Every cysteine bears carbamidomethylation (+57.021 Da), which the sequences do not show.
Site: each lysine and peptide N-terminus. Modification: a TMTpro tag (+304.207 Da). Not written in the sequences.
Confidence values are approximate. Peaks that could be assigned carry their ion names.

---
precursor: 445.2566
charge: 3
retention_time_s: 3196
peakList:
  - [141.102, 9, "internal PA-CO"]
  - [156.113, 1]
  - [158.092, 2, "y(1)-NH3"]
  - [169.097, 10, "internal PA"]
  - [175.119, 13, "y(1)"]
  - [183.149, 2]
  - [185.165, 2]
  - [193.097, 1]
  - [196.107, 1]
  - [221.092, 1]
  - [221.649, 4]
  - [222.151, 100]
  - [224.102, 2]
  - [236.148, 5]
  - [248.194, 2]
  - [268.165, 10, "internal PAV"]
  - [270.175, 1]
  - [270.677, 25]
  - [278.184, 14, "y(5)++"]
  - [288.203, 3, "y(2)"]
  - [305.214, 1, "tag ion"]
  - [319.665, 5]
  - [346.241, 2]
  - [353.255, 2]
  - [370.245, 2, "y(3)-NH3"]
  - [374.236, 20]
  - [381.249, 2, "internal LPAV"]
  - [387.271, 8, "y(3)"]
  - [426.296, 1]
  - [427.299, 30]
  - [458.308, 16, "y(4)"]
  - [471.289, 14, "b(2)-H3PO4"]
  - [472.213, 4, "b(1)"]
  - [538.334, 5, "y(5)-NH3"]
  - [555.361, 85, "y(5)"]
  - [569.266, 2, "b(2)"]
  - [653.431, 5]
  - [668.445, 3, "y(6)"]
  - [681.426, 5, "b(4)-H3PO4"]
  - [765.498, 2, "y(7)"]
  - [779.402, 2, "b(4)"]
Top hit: S(+79.97)PPLPAVIR
Confidence: 99%
Competing matches: -
PTMs: phosphorylation on S1
Theoretical neutral mass: 1332.7491 Da
Explained intensity: 50%
Bond coverage: 8 of 8
Protein: ATPase MORC2 (MORC2, Q9Y6X9)
Species: Homo sapiens
Observed mass: 1332.748 Da

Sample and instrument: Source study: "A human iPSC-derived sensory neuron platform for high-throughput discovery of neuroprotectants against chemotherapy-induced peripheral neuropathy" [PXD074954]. Organism(s): Homo sapiens. The sample: run type: fraction series; extract: Fe-NTA phosphopeptide enrichment; fraction: 22. Proteolysis was carried out with trypsin. The peptide ions were fragmented by HCD; the mass spectrometer was Orbitrap Ascend.